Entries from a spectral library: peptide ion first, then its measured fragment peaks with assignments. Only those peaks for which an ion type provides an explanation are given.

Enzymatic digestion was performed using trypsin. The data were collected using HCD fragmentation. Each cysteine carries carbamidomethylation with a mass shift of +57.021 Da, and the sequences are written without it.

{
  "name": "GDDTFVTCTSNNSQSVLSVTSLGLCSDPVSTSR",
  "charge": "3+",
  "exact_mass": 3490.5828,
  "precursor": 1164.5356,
  "peakList": [[175.118, 67, "y1"], [262.151, 134, "y2"], [363.198, 65, "y3"], [450.231, 241, "y4"], [518.189, 132, "b5-H2O"], [617.254, 69, "b6-H2O"], [628.344, 83, "y6-H2O"], [635.264, 309, "b6"], [646.352, 999, "y6"], [736.314, 105, "b7"], [761.378, 151, "y7"], [833.405, 86, "y16²⁺"], [848.408, 260, "y8"], [1008.438, 434, "y9"], [1121.526, 249, "y10"], [1178.546, 812, "y11"], [1239.585, 80, "y24-NH3²⁺"], [1291.630, 162, "y12"], [1378.673, 89, "y13"], [1479.707, 276, "y14"], [1665.825, 119, "y16"]]
}
Match confidence: very high